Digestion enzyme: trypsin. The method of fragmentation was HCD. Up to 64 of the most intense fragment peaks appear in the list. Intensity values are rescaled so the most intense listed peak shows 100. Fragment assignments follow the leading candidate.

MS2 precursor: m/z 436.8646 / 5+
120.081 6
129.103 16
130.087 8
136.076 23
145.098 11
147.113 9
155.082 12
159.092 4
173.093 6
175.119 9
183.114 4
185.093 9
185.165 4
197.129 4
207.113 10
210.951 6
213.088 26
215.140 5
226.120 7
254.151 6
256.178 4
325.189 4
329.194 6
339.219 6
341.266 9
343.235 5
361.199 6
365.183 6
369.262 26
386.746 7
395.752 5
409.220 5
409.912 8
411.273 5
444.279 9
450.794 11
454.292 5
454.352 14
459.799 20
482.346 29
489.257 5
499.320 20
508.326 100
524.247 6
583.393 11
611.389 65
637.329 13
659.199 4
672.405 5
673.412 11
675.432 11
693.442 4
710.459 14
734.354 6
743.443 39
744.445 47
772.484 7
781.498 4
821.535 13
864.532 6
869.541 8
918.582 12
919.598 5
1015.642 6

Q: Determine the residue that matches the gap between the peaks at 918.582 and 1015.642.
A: The gap amounts to 97.060; the matching residue is proline (P) at residue mass 97.053.

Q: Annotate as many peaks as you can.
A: 120.081 [b2-17^2+]; 129.103 [y1-18]; 130.087 [y1-17]; 145.098 [int(AT-28)]; 147.113 [y1]; 155.082 [int(AT-18)]; 173.093 [int(AT)]; 185.093 [int(PD-28)]; 197.129 [int(PV)]; 213.088 [int(PD)]; 256.178 [b2]; 339.219 [y9^3+]; 341.266 [a3]; 343.235 [y3]; 369.262 [b3]; 409.912 [y11^3+]; 411.273 [y7^2+]; 454.352 [a4]; 459.799 [y8^2+]; 482.346 [b4]; 508.326 [y9^2+]; 583.393 [a5]; 611.389 [b5]; 673.412 [int(PPPRPK)]; 675.432 [int(PRPKPV)]; 710.459 [b6]; 781.498 [b7]; 821.535 [y7]; 864.532 [b8-18]; 918.582 [y8]; 1015.642 [y9]

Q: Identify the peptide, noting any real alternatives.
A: RVLLEVATAPDPPPRPKPVK
Est. probability: 99%

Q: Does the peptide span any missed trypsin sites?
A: It contains 1, located after R1.

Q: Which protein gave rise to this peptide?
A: Helicase SRCAP (SRCAP, Q6ZRS2), residues 972 to 991.

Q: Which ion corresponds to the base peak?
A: The peak at m/z 508.326 belongs to y9^2+, i.e. the last 9 residues (PPPRPKPVK), charge 2+.

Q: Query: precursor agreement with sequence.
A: The calculated m/z comes out at 436.8641, for an error of +1.1 ppm.